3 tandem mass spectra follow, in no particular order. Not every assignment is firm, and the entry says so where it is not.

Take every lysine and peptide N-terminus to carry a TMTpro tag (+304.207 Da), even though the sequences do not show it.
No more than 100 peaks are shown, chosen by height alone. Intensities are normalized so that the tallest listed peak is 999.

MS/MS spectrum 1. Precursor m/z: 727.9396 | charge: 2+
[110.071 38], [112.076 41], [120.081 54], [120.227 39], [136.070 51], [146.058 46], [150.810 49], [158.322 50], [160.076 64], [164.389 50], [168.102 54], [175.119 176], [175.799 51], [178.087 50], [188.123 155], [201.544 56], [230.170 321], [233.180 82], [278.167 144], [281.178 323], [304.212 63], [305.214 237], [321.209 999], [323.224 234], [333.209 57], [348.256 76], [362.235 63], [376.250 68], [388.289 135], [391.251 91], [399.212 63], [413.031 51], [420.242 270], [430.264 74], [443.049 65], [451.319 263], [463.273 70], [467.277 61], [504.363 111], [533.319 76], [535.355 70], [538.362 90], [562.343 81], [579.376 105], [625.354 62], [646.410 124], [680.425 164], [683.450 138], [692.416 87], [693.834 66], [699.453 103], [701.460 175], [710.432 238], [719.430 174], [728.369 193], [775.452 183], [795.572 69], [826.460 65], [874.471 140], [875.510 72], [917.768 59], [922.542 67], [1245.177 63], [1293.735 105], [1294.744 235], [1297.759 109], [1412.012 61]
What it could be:
* DILETQK - more likely than not, 75%
Peak labels: 420.242 b1 | 451.319 y1 | 305.214 whole tag | 775.452 b4 | 719.430 parent-NH3^2+ | 680.425 y3 | 646.410 b3 | 579.376 y2 | 533.319 b2 | 922.542 y5

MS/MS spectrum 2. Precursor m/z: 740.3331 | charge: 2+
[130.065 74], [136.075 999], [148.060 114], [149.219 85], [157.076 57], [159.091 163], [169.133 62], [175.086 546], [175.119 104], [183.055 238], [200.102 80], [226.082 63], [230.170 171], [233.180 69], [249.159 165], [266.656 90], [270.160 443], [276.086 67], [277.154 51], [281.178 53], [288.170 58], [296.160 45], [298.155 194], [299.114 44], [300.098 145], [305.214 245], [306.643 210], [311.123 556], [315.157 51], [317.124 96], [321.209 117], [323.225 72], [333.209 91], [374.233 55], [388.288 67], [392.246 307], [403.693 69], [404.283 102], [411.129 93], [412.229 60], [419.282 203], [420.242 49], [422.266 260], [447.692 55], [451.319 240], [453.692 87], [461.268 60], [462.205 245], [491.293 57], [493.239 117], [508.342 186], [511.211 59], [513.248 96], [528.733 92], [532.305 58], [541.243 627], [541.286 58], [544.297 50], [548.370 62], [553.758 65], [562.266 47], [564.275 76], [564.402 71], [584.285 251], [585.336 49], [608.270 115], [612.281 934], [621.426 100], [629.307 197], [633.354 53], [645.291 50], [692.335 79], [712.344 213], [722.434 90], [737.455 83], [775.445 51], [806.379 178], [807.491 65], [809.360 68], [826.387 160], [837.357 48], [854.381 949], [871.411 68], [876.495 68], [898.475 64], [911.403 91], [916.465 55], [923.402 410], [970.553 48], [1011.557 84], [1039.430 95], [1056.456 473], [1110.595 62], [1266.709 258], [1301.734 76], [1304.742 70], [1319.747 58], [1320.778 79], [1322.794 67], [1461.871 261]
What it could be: no peptide assigned

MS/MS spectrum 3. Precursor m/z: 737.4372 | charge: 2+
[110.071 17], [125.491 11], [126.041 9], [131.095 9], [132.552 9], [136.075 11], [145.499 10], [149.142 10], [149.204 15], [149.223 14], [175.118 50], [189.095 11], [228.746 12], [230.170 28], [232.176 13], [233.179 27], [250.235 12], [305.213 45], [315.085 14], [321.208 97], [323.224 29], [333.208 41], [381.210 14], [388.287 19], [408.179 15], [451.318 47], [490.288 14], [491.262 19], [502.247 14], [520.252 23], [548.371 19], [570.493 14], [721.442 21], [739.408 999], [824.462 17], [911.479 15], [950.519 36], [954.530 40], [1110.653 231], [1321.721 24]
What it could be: unknown

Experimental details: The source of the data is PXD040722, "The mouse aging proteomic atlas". Source organism: Mus musculus. Conditions of this sample: strain: C57BL/6J; genotype: wild type; mixed in run: ages 6, 15, 24 and 30 months. Protease for the digest: trypsin. Instrument: Orbitrap Fusion Lumos.